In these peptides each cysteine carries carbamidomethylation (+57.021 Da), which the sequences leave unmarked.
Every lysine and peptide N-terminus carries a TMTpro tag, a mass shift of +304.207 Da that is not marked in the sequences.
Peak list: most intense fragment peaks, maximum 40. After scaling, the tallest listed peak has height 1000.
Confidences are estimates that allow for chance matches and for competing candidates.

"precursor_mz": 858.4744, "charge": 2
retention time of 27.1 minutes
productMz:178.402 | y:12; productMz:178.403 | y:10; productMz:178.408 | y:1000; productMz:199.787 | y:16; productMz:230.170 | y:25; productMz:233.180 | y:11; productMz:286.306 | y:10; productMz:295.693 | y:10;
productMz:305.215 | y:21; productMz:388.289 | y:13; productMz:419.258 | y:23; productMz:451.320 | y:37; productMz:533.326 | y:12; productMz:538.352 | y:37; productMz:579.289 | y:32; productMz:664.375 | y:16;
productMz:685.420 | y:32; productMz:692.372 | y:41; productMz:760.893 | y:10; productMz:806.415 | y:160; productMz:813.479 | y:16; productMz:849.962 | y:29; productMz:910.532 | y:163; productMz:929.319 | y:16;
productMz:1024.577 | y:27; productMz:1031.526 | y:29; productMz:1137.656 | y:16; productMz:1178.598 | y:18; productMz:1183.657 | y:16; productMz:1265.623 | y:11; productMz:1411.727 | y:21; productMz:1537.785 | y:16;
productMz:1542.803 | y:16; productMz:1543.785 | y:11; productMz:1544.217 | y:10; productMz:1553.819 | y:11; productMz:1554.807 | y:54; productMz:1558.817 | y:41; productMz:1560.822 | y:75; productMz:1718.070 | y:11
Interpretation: NCLNPQFSK
Match probability: 99%
PTMs: only the fixed ones; Backbone bonds with an ion: 8 of 8; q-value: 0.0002; Species: Homo sapiens; Order not fixed by the main ion series: none
Interpreted peaks: 305.215 -> cleaved tag, 419.258 -> b1, 451.320 -> y1, 538.352 -> y2, 579.289 -> b2, 664.375 -> a3, 685.420 -> y3, 692.372 -> b3, 806.415 -> b4, 813.479 -> y4, 849.962 -> prec-NH3++, 910.532 -> y5, 1024.577 -> y6, 1031.526 -> b6, 1137.656 -> y7, 1178.598 -> b7, 1265.623 -> b8

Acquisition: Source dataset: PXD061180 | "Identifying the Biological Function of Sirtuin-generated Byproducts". Derived from Homo sapiens. Experimental condition: strain: HCT116; material: cell lysate; extract: soluble fraction after 48-58 °C heat gradient; multiplexed treatments: water control, O-acetyl-ADP-ribose, ADP-ribose, nicotinamide, NAD, AMP (1 mM each). The digest was prepared with trypsin. Acquired on Orbitrap Fusion Lumos with HCD.